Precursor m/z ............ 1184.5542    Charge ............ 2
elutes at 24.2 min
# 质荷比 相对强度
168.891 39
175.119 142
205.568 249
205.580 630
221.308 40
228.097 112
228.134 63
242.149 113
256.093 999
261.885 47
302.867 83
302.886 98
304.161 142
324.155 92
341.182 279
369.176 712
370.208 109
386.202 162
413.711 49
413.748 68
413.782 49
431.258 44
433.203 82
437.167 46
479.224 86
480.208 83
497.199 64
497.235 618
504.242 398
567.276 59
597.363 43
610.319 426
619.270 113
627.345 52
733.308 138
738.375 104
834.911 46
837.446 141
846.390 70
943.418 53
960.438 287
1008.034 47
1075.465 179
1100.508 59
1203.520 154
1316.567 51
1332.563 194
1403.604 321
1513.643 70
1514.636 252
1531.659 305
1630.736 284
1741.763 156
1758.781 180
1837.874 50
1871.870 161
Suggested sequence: (+26.02)-NDLQLQVQAEQDNLNDAEER (high)
Intensity explained: 78% | Backbone bonds with an ion: 18 of 19 | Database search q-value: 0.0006 | From protein: Myosin-6 (Myh6, Q02566) | Precursor neutral mass: 2367.094 Da | Residues the ladder does not order: N1-D2
Fragment ions:
  175.119 y1
  228.097 a2
  228.134 QV internal
  242.149 LQ internal
  256.093 b2
  304.161 y2
  341.182 a3
  369.176 b3
  370.208 QLQ internal
  433.203 y3
  479.224 b4-H2O
  480.208 b4-NH3
  497.235 b4
  504.242 y4
  610.319 b5
  619.270 y5
  733.308 y6
  738.375 b6
  837.446 b7
  846.390 y7
  943.418 y8-NH3
  960.438 y8
  1075.465 y9
  1203.520 y10
  1332.563 y11
  1403.604 y12
  1513.643 y13-H2O
  1514.636 y13-NH3
  1531.659 y13
  1630.736 y14
  1741.763 y15-NH3
  1758.781 y15
  1871.870 y16

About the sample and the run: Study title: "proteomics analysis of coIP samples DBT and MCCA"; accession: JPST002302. The origin of the sample is Mus musculus. Recorded for this sample: genotype: wild type; treatment: IgG control pull-down. Cleaved with trypsin. These are HCD spectra acquired on Q Exactive.